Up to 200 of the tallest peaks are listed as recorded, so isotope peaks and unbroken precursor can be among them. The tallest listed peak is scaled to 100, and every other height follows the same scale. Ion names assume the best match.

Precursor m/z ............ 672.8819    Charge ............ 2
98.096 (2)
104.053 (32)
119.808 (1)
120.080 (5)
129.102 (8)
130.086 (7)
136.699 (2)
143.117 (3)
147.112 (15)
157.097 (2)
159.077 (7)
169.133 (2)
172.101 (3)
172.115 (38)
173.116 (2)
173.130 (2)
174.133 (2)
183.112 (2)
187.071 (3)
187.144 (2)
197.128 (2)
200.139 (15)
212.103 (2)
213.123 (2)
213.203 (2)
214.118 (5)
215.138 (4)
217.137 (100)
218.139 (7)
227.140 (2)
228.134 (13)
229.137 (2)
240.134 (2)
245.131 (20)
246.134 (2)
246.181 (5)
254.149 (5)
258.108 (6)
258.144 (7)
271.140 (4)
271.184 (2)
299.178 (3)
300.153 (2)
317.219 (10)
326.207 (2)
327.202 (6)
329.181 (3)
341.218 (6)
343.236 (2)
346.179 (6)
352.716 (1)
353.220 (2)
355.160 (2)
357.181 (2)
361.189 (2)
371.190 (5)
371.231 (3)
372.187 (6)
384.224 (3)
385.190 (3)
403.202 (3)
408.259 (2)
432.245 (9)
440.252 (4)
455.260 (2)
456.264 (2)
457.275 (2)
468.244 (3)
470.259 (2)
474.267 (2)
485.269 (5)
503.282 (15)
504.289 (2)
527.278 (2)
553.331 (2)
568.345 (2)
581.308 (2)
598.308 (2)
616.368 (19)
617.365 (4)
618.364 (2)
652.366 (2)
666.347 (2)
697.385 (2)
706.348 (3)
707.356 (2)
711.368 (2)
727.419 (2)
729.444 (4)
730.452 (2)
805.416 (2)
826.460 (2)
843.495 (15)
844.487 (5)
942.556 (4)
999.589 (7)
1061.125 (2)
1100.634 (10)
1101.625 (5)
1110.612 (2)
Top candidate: none found

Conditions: Proteins were digested with trypsin. Acquired on Q Exactive with HCD.